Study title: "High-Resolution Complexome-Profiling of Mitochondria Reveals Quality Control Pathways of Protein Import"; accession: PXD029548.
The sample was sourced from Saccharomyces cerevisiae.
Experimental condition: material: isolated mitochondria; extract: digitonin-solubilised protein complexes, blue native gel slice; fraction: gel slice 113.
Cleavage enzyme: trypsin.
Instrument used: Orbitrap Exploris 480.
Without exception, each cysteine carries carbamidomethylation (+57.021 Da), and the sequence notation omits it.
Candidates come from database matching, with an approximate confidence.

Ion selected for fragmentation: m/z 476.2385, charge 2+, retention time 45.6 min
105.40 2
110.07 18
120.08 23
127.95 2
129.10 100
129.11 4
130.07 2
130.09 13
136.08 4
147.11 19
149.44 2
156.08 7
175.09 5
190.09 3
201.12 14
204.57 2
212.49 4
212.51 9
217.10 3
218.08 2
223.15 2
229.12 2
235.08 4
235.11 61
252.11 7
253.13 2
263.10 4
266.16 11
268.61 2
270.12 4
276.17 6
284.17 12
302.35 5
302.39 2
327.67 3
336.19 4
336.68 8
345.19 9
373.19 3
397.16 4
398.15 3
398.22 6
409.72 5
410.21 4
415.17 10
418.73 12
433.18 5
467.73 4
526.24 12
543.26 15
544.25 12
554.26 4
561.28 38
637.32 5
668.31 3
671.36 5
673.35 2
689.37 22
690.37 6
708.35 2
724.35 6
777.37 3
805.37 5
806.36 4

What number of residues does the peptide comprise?
A total of 7 residues.

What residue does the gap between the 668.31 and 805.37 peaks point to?
Measured gap 137.06 versus residue mass 137.06: a match to histidine (H).

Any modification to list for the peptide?
The answer is no.

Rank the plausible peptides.
DFKYNHK (99%)

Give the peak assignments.
129.10	y1-H2O+
235.11	a2+
561.28	y4+
120.08	Imm-F
689.37	y5+
147.11	y1+
110.07	Imm-H
543.26	y4-H2O+
130.09	y1-NH3+
544.25	y4-NH3+
284.17	y2+
418.73	y6++
266.16	y2-H2O+
415.17	YNH internal
345.19	y5++
336.68	y5-NH3++
252.11	NH internal
398.22	y3+
276.17	FK internal
805.37	b6+
136.08	Imm-Y
410.21	y6-NH3++
467.73	parent-NH3++
554.26	b4+
263.10	b2+
777.37	a6+
668.31	b5+

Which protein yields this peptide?
External NADH-ubiquinone oxidoreductase 1, mitochondrial (NDE1, P40215), residues 488 to 494.